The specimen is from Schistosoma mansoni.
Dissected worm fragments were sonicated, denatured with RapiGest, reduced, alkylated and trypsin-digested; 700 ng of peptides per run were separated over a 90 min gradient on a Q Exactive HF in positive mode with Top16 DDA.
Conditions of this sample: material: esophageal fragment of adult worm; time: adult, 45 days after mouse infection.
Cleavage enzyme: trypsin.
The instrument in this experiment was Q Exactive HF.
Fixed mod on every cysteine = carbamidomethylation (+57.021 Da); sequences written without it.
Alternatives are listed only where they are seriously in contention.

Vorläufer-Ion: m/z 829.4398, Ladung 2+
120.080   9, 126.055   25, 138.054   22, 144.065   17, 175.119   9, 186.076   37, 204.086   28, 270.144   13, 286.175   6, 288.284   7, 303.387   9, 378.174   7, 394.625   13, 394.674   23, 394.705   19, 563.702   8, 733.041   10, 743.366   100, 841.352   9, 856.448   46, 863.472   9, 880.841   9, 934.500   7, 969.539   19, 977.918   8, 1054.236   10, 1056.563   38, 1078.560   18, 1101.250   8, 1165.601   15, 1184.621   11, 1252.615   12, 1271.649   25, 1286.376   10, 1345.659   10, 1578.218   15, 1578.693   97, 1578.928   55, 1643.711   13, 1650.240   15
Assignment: VTSVSQSILPEASSPR 0.90
Elemental formula: C70H120N20O26
Calculated mass: 1656.8683 Da
Precursor mass error: -1.9 ppm
Explained intensity: 32%
Bond coverage: 7 of 15
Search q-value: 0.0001
Protein: GRIP domain-containing protein (A0A3Q0KLK8)
Residues: 504-519
Precursor neutral mass: 1656.865 Da
Interpreted peaks:
175.12,y(1)
270.14,b(3)-H2O
743.37,y(7)
856.45,y(8)
969.54,y(9)
1056.56,y(10)
1184.62,y(11)
1271.65,y(12)